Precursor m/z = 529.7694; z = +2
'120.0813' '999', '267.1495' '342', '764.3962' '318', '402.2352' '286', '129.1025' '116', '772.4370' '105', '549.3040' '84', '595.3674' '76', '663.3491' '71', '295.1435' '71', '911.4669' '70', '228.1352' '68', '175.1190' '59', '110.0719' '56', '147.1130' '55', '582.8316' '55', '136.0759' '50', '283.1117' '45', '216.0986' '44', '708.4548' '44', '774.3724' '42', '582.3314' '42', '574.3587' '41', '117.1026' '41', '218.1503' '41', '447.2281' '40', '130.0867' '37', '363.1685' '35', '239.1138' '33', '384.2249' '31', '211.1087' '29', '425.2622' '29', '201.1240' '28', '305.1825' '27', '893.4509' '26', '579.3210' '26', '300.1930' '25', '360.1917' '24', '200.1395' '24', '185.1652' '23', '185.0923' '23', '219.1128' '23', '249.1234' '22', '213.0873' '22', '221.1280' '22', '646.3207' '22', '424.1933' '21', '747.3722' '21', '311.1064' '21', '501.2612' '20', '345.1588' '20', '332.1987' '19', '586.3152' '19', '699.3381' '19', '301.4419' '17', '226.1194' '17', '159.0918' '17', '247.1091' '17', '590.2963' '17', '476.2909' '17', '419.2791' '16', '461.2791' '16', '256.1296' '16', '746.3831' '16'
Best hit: FFTNFPSAK (confidence 99%)
Modified residues: none | Monoisotopic mass: 1057.5233 Da | Precursor mass error: +0.9 ppm | Share of listed intensity explained: 71% | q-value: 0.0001 | Source protein: Cytoglobin-1 (cygb1, Q8UUR3) | Protein positions: 46-54 | Observed mass: 1057.524 Da | Order taken from the database: none
Fragment ions: 147.1130 (y1), 218.1503 (y2), 305.1825 (y3), 402.2352 (y4), 549.3040 (y5), 663.3491 (y6), 764.3962 (y7), 911.4669 (y8), 295.1435 (b2), 129.1025 (y1-18), 130.0867 (y1-17), 200.1395 (y2-18), 201.1240 (y2-17), 384.2249 (y4-18), 646.3207 (y6-17), 746.3831 (y7-18), 747.3722 (y7-17), 893.4509 (y8-18), 447.2281 (y8-18^2), 267.1495 (a2), 185.0923 (internal PS), 216.0986 (internal TN), 221.1280 (internal FT-28), 249.1234 (internal FT), 256.1296 (internal PSA), 345.1588 (internal FTN-18), 363.1685 (internal FTN), 120.0813 (F immonium)
Probably mixed in: M[Oxidation]YLPDDKLGLHLR (3+), giving 175.1190 (y1), 311.1064 (b2), 424.1933 (b3), 425.2622 (y3), 595.3674 (y5), 708.4548 (y6)

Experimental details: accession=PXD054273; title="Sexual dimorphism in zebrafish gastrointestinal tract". The sample analysed here came from Danio rerio. Sample conditions: material: gastrointestinal tract. Protease for the digest: trypsin. The instrument was Q Exactive HF, and the fragmentation method was HCD.